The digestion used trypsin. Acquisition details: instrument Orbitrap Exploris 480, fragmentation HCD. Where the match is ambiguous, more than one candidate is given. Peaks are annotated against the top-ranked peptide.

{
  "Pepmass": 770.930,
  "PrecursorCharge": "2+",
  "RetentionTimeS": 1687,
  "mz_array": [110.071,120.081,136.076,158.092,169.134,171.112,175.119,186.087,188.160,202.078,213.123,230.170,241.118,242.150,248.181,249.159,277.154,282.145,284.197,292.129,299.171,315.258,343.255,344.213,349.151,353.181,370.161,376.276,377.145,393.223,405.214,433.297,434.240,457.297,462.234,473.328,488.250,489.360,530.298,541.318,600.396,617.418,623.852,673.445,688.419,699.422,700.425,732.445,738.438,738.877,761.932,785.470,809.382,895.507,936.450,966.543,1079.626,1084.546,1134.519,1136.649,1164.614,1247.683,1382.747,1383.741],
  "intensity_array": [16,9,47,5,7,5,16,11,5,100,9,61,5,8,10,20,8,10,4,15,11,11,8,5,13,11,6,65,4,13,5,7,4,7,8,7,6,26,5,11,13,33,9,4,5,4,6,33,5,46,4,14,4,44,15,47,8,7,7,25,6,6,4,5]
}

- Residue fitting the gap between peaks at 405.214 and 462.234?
  Difference 57.020, in line with glycine (G) (residue mass 57.021).

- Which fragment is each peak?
  376.28: y1 +K[TMT6plex], 489.36: y2 +I, 617.42: y3 +Q, 732.45: y4 +D, 895.51: y5 +Y, 966.54: y6 +A, 1079.63: y7 +L, 1136.65: y8 +G, 277.15: b2 +IY, 405.21: b3 +Q, 462.23: b4 +G, 600.40: y3-NH3, 1247.68: y9-NH3, 623.85: y9-H2O²⁺, 249.16: a2, 434.24: a4, 761.93: precursor-H2O²⁺, 158.09: internal QG-CO, 171.11: internal GL, 186.09: internal QG, 242.15: internal QI, 292.13: internal YQ, 299.17: internal QGL, 349.15: internal YQG, 136.08: immonium Y, 230.17: intact tag

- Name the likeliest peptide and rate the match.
  #1 IYQGLAYDQIK[TMT6plex] 99%

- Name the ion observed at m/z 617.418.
  mz=617.418; ion=y3; description=the last 3 residues (QIK), charge 1+